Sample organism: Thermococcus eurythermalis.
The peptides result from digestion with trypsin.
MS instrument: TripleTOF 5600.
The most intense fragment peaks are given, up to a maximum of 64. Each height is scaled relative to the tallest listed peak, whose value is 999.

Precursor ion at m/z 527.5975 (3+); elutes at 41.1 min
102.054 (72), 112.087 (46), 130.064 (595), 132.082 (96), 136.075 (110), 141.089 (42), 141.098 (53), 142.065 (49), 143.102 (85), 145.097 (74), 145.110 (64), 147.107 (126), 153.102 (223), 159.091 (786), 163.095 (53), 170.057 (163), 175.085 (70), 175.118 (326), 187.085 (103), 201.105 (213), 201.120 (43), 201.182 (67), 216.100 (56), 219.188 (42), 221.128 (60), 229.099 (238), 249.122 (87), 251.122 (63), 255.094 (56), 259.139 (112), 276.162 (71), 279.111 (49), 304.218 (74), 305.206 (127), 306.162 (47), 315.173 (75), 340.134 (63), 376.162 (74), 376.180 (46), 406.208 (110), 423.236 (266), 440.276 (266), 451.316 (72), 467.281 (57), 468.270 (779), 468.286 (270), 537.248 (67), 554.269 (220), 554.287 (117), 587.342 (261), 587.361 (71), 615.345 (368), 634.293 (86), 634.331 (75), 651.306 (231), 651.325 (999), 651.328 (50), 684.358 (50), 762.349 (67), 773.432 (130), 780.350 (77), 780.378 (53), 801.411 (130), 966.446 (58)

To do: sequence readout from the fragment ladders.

Precursor: m/z 527.5975; charge: 3+; neutral mass: 1579.771 Da.

y ladder (C-terminus first), start = water + proton (19.018):
y1 175.118: +156.100 = R
y2 276.162: +101.044 = T
y3 423.236: +147.074 = F
y4 554.269: +131.033 = M
y5 651.328: +97.059 = P
y6 780.378: +129.050 = E
y7 966.446: +186.068 = W
Beyond the last y ion, up to the whole peptide (MH+): 614.33 = maybe F + Y, after taking off the terminal +304.21; order not shown

The b ions, taken from the N-terminus, build up from a proton (1.007):
b1 468.270: +467.263 = Y with the terminal +304.21
b2 615.345: +147.075 = F
b3 801.411: +186.066 = W

Match: [iTRAQ8plex]-YFWEPMFTR, calculated mass 1579.780 Da.

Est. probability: 0.99
Ion assignments: imm. E 102.05, imm. R-NH3 112.09, imm. Y 136.08, imm. W 159.09, y1 175.12, int. PM-CO 201.11, int. FT-CO 221.13, int. PM 229.10, int. FT 249.12, y2-NH3 259.14, y2 276.16, y3-NH3 406.21, y3 423.24, a1 440.28, b1 468.27, y4-NH3 537.25, y4 554.27, a2 587.34, b2 615.35, y5-NH3 634.29, y5 651.33, y6-H2O 762.35, a3 773.43, y6 780.38, b3 801.41, y7 966.45